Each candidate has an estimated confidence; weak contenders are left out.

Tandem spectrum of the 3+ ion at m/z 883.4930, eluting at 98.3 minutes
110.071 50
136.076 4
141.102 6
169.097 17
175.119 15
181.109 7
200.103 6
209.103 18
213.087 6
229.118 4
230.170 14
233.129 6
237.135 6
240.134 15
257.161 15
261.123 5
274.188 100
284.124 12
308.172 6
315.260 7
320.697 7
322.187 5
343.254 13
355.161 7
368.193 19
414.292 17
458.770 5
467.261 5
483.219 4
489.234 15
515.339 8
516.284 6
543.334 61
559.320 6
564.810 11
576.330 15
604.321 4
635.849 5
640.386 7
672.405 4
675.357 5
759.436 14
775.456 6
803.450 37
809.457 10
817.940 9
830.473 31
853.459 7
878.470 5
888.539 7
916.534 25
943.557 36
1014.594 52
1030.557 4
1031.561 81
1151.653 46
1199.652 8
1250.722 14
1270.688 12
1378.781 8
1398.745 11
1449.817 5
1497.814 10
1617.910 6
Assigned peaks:
| m/z | ion |
|---|---|
| 175.119 | y1 |
| 274.188 | y2 |
| 559.320 | y5 |
| 672.405 | y6 |
| 759.436 | y7 |
| 830.473 | y8 |
| 943.557 | y9 |
| 1014.594 | y10 |
| 1151.653 | y11 |
| 576.330 | y11^2 |
| 1250.722 | y12 |
| 1378.781 | y13 |
| 1449.817 | y14 |
| 1617.910 | y16 |
| 809.457 | y16^2 |
| 343.254 | b1 |
| 414.292 | b2 |
| 543.334 | b3 |
| 640.386 | b4 |
| 803.450 | b5 |
| 916.534 | b6 |
| 1031.561 | b7 |
| 1199.652 | b9 |
| 1270.688 | b10 |
| 1398.745 | b11 |
| 1497.814 | b12 |
| 817.940 | b13^2 |
| 853.459 | b14^2 |
| 257.161 | y2-NH3 |
| 315.260 | a1 |
| 515.339 | a3 |
| 775.456 | a5 |
| 888.539 | a6 |
| 141.102 | internal-PA-CO |
| 169.097 | internal-PA |
| 181.109 | internal-HA-CO |
| 200.103 | internal-AQ |
| 209.103 | internal-HA |
| 213.087 | internal-DP |
| 229.118 | internal-ID |
| 233.129 | internal-PY-CO |
| 237.135 | internal-VH |
| 240.134 | internal-PAA |
| 261.123 | internal-PY |
| 284.124 | internal-DPA |
| 308.172 | internal-VHA |
| 322.187 | internal-HAI |
| 355.161 | internal-DPAA |
| 368.193 | internal-PAAQ |
| 467.261 | internal-PAAQV |
| 489.234 | internal-PYID |
| 604.321 | internal-PAAQVH |
| 110.071 | imm H |
| 136.076 | imm Y |
| 230.170 | cleaved tag |
Plausible peptides:
#1 (tmt)-LAEPYIDPAAQVHAIASIIGDVR: 0.99
Share of listed intensity explained: 95%; Bond coverage: 19 of 22

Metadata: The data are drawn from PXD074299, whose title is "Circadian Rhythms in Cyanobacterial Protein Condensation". Organism(s): Synechococcus elongatus PCC 7942 = FACHB-805. Recorded for this sample: strain: PCC 7942; time: dawn; extract: insoluble pellet fraction. Protein digestion was performed with trypsin. The mass spectrometer used was Orbitrap Fusion Lumos, with HCD as the fragmentation method.